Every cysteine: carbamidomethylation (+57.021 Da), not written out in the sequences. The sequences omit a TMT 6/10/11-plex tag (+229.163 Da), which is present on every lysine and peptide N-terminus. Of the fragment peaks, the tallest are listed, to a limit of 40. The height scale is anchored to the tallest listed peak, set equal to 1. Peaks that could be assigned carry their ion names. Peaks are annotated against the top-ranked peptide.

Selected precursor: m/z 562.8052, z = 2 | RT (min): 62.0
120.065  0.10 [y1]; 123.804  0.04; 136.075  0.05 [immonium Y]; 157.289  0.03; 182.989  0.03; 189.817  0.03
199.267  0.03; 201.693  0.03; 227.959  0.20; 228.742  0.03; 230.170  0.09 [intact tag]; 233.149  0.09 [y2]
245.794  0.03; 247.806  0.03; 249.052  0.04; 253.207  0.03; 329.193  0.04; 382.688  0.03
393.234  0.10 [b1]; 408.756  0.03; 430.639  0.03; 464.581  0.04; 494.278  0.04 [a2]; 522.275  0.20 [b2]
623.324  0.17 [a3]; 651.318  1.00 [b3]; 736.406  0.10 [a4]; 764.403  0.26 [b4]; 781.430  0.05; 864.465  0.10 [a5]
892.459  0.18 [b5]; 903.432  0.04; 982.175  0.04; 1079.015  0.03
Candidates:
* YEELQIT - confident
Modifications: only the fixed ones; Elemental formula: C48[13C]4H82N9[15N]O17; Monoisotopic mass: 1123.5964 Da; Share of listed intensity explained: 74%; Backbone bonds with an ion: 6 of 6; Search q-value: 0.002; Stretches of unproven order: none

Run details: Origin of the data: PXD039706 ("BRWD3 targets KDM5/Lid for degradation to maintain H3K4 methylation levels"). The sample derives from Drosophila melanogaster. Experimental condition: material: embryos; time: 18-24 h after egg laying; extract: anti-HA immunoprecipitation; mixed conditions: BRWD3-HA IP and Oregon-R control IP, 3 replicates each. Digested with trypsin. Peptides were fragmented with HCD and the spectra were recorded on Orbitrap Fusion.